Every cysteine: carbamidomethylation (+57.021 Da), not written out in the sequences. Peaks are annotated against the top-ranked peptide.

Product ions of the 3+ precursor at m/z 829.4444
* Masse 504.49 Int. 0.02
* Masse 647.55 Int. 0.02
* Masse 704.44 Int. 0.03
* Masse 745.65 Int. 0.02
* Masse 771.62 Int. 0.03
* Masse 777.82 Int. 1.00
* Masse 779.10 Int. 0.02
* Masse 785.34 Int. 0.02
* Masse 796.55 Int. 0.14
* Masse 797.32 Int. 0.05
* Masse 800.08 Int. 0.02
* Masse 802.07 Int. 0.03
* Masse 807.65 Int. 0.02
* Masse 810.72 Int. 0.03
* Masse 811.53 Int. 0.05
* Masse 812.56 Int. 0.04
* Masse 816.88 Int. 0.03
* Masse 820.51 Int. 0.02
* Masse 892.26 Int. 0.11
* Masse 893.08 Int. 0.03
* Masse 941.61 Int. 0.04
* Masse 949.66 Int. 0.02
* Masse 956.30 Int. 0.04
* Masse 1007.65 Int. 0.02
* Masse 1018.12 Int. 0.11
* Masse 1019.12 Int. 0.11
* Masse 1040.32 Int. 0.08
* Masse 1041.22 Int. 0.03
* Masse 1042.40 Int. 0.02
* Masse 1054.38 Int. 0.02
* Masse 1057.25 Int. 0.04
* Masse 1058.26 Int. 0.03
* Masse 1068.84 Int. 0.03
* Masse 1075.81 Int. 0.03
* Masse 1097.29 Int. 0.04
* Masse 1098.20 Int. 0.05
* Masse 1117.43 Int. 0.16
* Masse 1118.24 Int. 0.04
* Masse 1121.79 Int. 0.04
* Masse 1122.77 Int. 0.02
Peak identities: {"1007.65": "y10", "892.26": "y19++", "1117.43": "y25++", "777.82": "y26+++ +P", "796.55": "y27+++ +G", "704.44": "b9"}
Suggested sequence: VGPPGPAGAPGPAGPIGEPGKEGPPGLR (0.60)

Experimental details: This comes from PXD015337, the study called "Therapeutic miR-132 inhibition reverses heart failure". In terms of species, the sample is from Rattus norvegicus. Sample details: material: neonatal rat cardiomyocytes, membrane protein fraction. Digestion was done with trypsin. Source instrument: Orbitrap Fusion Lumos. Fragments were measured at unit resolution, so match them within 0.5 m/z.